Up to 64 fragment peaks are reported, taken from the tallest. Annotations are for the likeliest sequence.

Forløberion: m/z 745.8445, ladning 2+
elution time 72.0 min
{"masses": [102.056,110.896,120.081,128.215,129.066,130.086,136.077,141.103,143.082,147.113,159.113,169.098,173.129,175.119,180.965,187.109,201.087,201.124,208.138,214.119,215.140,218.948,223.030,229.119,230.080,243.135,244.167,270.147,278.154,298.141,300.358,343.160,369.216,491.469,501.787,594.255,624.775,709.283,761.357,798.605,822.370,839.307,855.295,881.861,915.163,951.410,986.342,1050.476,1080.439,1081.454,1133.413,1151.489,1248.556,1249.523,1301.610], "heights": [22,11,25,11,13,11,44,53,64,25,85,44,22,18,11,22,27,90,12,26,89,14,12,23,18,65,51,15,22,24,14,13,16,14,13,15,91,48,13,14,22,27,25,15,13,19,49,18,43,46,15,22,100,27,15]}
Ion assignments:
102.056  immonium E
130.086  y1-NH3+
147.113  y1+
215.140  a2+
243.135  b2+
278.154  y2+
298.141  int EPA
594.255  y5+
624.775  y11++
709.283  y6+
822.370  y7+
951.410  y8+
1151.489  y10+
Best candidate: IEPAEELN(+0.98)SNDMK
Estimated probability: 0.85
Formula: C61H99N15O26S
Calculated monoisotopic mass: 1489.6606 Da
Cleavages seen: 8 of 12
Organism: Homo sapiens
Residues whose order the peaks leave open: I1-E2, A4-E5, S9-D11

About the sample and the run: The sample was prepared from Homo sapiens. Conditions of this sample: material: cell line. Digestion protease: trypsin. Fragmentation used: HCD.